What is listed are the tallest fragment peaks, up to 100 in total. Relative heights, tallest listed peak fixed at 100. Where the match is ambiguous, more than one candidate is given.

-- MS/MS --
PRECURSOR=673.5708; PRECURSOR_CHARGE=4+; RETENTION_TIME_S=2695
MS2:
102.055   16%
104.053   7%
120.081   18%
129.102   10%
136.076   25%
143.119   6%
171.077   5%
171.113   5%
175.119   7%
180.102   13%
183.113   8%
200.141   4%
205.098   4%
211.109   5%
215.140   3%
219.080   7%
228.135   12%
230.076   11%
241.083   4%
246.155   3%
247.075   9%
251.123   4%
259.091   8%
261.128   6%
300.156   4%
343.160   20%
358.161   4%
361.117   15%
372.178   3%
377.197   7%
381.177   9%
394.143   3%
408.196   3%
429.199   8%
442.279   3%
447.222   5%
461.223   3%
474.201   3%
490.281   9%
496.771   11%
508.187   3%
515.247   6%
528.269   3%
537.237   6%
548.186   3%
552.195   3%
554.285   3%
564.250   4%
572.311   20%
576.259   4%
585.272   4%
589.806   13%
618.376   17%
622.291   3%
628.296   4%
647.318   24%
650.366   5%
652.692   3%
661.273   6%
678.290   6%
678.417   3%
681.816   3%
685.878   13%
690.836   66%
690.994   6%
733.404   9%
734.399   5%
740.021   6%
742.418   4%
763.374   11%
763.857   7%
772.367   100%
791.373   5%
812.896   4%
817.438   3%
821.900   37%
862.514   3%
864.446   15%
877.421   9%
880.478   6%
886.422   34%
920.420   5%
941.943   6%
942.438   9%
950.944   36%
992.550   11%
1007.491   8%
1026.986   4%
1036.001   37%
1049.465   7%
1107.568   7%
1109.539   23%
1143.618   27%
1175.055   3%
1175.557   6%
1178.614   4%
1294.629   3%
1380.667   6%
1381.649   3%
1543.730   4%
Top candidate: INDMFGLEEVYSDADKMDKLMAR (prob. 0.99)
Monoisotopic mass: 2690.2390 Da; Backbone bonds with an ion: 21 of 22; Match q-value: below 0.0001; Species: Cellulophaga lytica
Interpreted peaks:
m/z 175.12: y1 +R
m/z 246.16: y2 +A
m/z 377.20: y3 +M
m/z 490.28: y4 +L
m/z 618.38: y5 +K
m/z 733.40: y6 +D
m/z 864.45: y7 +M
m/z 992.55: y8 +K
m/z 496.77: y8++
m/z 1107.57: y9 +D
m/z 554.29: y9++
m/z 1178.61: y10 +A
m/z 589.81: y10++
m/z 647.32: y11++ +D
m/z 1380.67: y12 +S
m/z 690.84: y12++
m/z 1543.73: y13 +Y
m/z 772.37: y13++
m/z 515.25: y13+++
m/z 821.90: y14++ +V
m/z 886.42: y15++ +E
m/z 950.94: y16++ +E
m/z 1007.49: y17++ +L
m/z 1036.00: y18++ +G
m/z 690.99: y18+++
m/z 1109.54: y19++ +F
m/z 740.02: y19+++
m/z 1175.06: y20++ +M
m/z 228.14: b2 +IN
m/z 343.16: b3 +D
m/z 474.20: b4 +M
m/z 678.29: b6 +FG
m/z 791.37: b7 +L
m/z 920.42: b8 +E
m/z 1049.47: b9 +E
m/z 763.86: y13-NH3++
m/z 812.90: y14-H2O++
m/z 877.42: y15-H2O++
m/z 941.94: y16-H2O++
m/z 942.44: y16-NH3++
m/z 1026.99: y18-H2O++
m/z 211.11: b2-NH3
m/z 661.27: b6-NH3
m/z 200.14: a2
m/z 143.12: internal GL-CO
m/z 171.11: internal GL
m/z 205.10: internal FG
m/z 219.08: internal DM-CO
m/z 230.08: internal ND
m/z 241.08: internal EE-H2O
m/z 247.08: internal DM
m/z 259.09: internal EE
m/z 300.16: internal GLE
m/z 358.16: internal EEV
m/z 361.12: internal NDM
m/z 372.18: internal LEE
m/z 394.14: internal DMF
m/z 429.20: internal GLEE
m/z 447.22: internal FGLE
m/z 508.19: internal NDMF
m/z 102.06: E immonium
m/z 104.05: M immonium
m/z 120.08: F immonium
m/z 136.08: Y immonium
m/z 1175.56: y20++ isotope

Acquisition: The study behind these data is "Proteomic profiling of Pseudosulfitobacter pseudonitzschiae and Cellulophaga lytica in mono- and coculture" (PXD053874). Species listed for the study: Cellulophaga lytica and Pseudosulfitobacter pseudonitzschiae. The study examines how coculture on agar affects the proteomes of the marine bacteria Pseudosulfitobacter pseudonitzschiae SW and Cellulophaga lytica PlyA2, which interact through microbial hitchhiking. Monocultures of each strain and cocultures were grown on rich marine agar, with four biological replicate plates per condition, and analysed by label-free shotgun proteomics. Sample conditions: material: cells from agar colonies; medium: RMAR agar (1.2% agar). The peptides result from digestion with trypsin. MS instrument: Orbitrap Exploris 480 | fragmentation: HCD.